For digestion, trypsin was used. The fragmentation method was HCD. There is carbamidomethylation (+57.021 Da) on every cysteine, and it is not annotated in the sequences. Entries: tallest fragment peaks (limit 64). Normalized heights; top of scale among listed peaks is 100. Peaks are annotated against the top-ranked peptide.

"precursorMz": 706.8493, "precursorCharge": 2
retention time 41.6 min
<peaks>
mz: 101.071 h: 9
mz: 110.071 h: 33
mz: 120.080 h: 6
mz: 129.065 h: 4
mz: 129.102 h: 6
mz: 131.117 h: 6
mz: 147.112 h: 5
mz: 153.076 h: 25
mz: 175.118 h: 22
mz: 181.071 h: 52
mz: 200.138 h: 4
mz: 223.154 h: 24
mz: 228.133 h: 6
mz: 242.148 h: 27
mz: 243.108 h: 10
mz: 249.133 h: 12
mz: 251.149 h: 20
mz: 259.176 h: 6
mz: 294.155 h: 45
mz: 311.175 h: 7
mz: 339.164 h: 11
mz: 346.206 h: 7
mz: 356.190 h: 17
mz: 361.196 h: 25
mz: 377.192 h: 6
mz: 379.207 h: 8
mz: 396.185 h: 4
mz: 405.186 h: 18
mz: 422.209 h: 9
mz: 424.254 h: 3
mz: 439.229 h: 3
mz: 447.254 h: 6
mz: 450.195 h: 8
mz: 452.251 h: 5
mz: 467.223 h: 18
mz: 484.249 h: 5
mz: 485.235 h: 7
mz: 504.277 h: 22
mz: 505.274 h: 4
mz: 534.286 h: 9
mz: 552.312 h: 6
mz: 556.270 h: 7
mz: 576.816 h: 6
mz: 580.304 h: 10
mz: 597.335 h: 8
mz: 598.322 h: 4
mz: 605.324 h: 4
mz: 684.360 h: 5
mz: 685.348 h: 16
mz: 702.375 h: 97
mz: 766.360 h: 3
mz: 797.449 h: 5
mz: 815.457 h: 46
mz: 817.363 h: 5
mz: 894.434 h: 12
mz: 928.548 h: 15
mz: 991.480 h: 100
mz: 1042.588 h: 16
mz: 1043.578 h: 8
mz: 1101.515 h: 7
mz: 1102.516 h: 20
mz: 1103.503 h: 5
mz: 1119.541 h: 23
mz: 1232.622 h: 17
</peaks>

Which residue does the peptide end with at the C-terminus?
R, arginine.

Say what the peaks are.
y1 (175.118), y4 (504.277), y8 (894.434), y9 (991.480), y10 (1119.541), y11 (1232.622), b1 (181.071), b2 (294.155), b3 (422.209), y10-NH3 (1102.516), b3-NH3 (405.186), a1 (153.076), internal GA (129.065), internal IQ (242.148), Imm-Q (101.071), Imm-H (110.071), Imm-F (120.080)

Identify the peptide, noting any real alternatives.
#1 [Carbamyl]-HIQPGAFDTLDR | confident

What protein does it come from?
Vasorin (VASN, Q6EMK4), residues 138 to 149.

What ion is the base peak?
m/z 991.480 represents y9, namely the last 9 residues (PGAFDTLDR), charge 1+.

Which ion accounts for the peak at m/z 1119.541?
The peak at m/z 1119.541 is y10: the last 10 residues (QPGAFDTLDR), charge 1+.